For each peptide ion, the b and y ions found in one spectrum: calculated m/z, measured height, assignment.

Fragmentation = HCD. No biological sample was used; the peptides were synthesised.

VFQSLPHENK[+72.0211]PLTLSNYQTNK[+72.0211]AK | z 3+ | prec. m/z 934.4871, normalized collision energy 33
147.113 12 y1
218.150 19 y2
247.144 31 b2
375.203 19 b3
418.266 28 y3
462.235 12 b4
462.743 3 y7^2
532.309 35 y4
563.280 4 y9^2
575.319 8 b5
626.820 11 b10^2
633.357 61 y5
761.415 42 y6
782.412 4 b13^2
809.430 6 b7
875.473 4 y14^2
924.479 48 y7
938.473 10 b8
939.491 6 b16^2
1038.521 42 y8
1052.516 21 b9
1114.071 10 y18^2
1125.553 100 y9
1238.638 46 y10
1252.632 80 b10
1339.685 38 y11
1349.685 3 b11
1452.769 8 y12
1462.769 10 b12
1549.822 28 y13
1993.024 3 y16

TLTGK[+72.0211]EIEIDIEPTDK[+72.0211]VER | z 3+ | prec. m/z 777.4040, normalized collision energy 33
175.119 15 y1
215.139 7 b2
304.162 4 y2
403.230 4 y3
458.740 24 y7^2
573.324 6 b5
603.346 8 y4
702.367 10 b6
718.373 10 y5
815.451 8 b7
819.421 17 y6
916.473 100 y7
944.494 11 b8
1045.516 20 y8
1057.578 5 b9
1158.600 5 y9
1172.604 10 b10
1273.627 7 y10

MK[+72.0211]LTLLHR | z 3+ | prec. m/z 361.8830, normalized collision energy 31
156.593 14 y2^2
175.119 56 y1
213.135 20 y3^2
269.677 8 y4^2
273.651 3 b4^2
312.178 100 y2
320.200 14 y5^2
332.164 34 b2
376.742 14 y6^2
425.262 89 y3
445.248 17 b3
476.801 18 y7^2
538.346 40 y4
546.296 21 b4
639.394 49 y5
659.380 2 b5
752.478 9 y6
772.464 1 b6

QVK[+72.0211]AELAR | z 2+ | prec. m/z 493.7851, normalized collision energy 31
175.119 39 y1
228.134 18 b2
246.156 21 y2
359.240 32 y3
371.211 3 b6^2
380.222 29 y6^2
428.250 7 b3
429.756 5 y7^2
488.283 42 y4
499.287 2 b4
559.320 100 y5
628.330 2 b5
741.414 1 b6
759.436 77 y6
812.451 1 b7
858.504 7 y7

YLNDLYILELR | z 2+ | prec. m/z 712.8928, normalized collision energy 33
175.119 48 y1
277.155 30 b2
288.203 36 y2
391.198 13 b3
417.246 7 y3
506.225 16 b4
530.330 26 y4
643.414 40 y5
806.477 78 y6
919.561 37 y7
1034.588 27 y8
1148.631 100 y9
1261.715 11 y10

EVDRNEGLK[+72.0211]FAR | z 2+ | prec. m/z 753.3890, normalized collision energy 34
175.119 100 y1
229.118 13 b2
246.156 12 y2
393.224 14 y3
500.246 12 b4
557.280 6 b9^2
581.820 92 y9^2
593.341 16 y4
688.868 33 y11^2
743.332 19 b6
763.446 53 y6
892.489 34 y7
913.437 22 b8
1006.532 35 y8
1113.553 22 b9
1260.622 29 b10
1331.659 20 b11

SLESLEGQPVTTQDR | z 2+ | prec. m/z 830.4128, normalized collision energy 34
175.119 65 y1
201.123 29 b2
290.146 2 y2
330.166 15 b3
417.198 8 b4
418.204 5 y3
519.252 9 y4
620.300 13 y5
659.325 5 b6
816.421 100 y7
944.480 8 y8
1001.501 50 y9
1130.544 49 y10
1243.628 14 y11
1330.660 13 y12
1459.702 5 y13

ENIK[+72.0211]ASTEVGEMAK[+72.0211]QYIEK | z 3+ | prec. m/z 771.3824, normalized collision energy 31
147.113 73 y1
244.093 21 b2
276.155 36 y2
314.669 22 b5^2
357.177 18 b3
389.239 9 y3
440.742 4 y6^2
473.230 1 b8^2
476.261 10 y7^2
541.781 3 y8^2
551.275 8 b10^2
552.303 32 y4
557.293 3 b4
606.302 13 y9^2
628.330 100 b5
680.361 44 y5
715.362 10 b6
748.869 5 y12^2
799.393 6 y13^2
816.410 11 b7
880.477 21 y6
945.452 5 b8
951.515 45 y7
1082.555 24 y8
1101.542 5 b10
1211.598 2 y9
1230.585 12 b11
1268.619 27 y10
1361.625 6 b12
1367.688 2 y11

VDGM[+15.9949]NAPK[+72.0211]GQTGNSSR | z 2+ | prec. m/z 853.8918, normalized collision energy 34
175.119 2 y1
215.103 1 b2
262.151 2 y2
272.124 5 b3
349.183 3 y3
419.159 3 b4
463.226 2 y4
520.247 6 y5
533.202 1 b5
552.276 9 y10^2
587.794 1 y11^2
604.240 4 b6
621.295 8 y6
749.354 3 y7
806.375 20 y8
901.408 1 b8
1006.491 5 y9
1103.544 100 y10
1174.581 13 y11
1288.624 8 y12

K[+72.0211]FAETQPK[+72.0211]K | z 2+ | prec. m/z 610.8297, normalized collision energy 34
147.113 14 y1
347.229 7 y2
348.192 21 b2
419.229 23 b3
437.237 3 y7^2
444.282 100 y3
548.271 4 b4
572.340 3 y4
649.319 1 b5
673.388 17 y5
777.378 4 b6
802.430 17 y6
873.468 76 y7
1020.536 26 y8

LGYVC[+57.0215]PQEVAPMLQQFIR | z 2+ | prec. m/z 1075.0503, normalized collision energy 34
171.113 3 b2
175.119 12 y1
288.203 3 y2
334.176 43 b3
433.245 10 b4
435.271 4 y3
563.330 6 y4
593.275 4 b5
691.389 8 y5
778.916 1 y13^2
804.473 4 y6
935.513 4 y7
947.429 3 b8
1018.508 1 y17^2
1032.566 83 y8
1103.603 65 y9
1202.671 33 y10
1331.714 24 y11
1459.773 7 y12
1556.825 100 y13
1716.856 20 y14

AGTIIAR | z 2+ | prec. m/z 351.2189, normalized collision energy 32
129.066 7 b2
175.119 42 y1
230.114 23 b3
236.666 11 y4^2
246.156 17 y2
343.198 32 b4
359.240 100 y3
456.282 2 b5
472.324 39 y4
573.372 11 y5
630.393 8 y6